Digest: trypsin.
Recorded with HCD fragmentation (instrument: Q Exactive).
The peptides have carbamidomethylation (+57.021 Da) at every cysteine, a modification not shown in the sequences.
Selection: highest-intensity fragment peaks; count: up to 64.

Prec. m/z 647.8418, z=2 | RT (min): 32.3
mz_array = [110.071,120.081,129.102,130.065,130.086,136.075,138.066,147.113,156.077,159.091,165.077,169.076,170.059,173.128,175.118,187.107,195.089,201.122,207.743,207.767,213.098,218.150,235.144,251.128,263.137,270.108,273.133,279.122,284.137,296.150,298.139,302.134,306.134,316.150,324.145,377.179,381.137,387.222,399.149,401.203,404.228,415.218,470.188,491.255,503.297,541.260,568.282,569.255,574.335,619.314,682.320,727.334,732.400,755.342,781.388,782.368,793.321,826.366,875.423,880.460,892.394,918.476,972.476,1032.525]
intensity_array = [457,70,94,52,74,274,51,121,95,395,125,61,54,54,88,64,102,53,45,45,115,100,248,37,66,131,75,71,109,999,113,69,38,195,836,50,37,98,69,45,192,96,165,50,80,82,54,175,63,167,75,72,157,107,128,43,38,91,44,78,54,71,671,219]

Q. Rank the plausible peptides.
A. LSDVVVNGNLAGH
Conf.: confident
Not ruled out: -

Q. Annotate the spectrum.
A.
| m/z | ion |
|---|---|
| 110.071 | imm(H) |
| 138.066 | y1-18 |
| 156.077 | y1 |
| 173.128 | a2 |
| 195.089 | y2-18 |
| 201.122 | b2 |
| 213.098 | y2 |
| 284.137 | y3 |
| 298.139 | b3-18 |
| 316.150 | b3 |
| 387.222 | a4 |
| 415.218 | b4 |
| 568.282 | y6 |
| 682.320 | y7 |
| 781.388 | y8 |
| 880.460 | y9 |

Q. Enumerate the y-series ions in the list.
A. y1, y2, y3, y6, y7, y8 and y9.

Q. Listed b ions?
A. b2, b3 and b4.

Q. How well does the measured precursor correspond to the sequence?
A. We calculate m/z 647.8411, so the error is +1.0 ppm.

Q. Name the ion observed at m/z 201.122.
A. m/z 201.122 is b2: the first 2 residues (LS), charge 1+.